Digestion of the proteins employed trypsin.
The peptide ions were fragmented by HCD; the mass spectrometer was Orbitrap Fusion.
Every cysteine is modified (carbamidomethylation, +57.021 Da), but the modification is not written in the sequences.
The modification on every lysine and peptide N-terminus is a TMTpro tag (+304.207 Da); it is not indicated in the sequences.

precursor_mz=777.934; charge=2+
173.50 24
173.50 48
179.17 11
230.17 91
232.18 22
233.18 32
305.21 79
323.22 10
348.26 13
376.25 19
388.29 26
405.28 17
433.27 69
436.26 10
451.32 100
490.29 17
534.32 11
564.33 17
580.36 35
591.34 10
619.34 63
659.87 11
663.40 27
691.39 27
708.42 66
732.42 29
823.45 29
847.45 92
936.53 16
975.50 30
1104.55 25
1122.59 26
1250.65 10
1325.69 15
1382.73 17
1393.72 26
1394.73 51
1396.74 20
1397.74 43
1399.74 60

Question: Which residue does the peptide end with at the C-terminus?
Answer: That is lysine (K).

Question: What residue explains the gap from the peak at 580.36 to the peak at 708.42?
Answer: The distance between the peaks is 128.06, which fits the residue mass of glutamine (Q), 128.06.

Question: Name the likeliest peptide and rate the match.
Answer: QGELDQEK [99%]

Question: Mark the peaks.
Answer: y1 451.32 | b5 847.45 | cleaved tag 305.21 | b1 433.27 | y3 708.42 | b3 619.34 | y2 580.36 | b6 975.50 | y4 823.45 | b4 732.42 | y3-NH3 691.39 | y7 1122.59 | b7 1104.55 | b2 490.29 | a1 405.28 | y5 936.53 | a3 591.34

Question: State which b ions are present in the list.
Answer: b1, b2, b3, b4, b5, b6 and b7.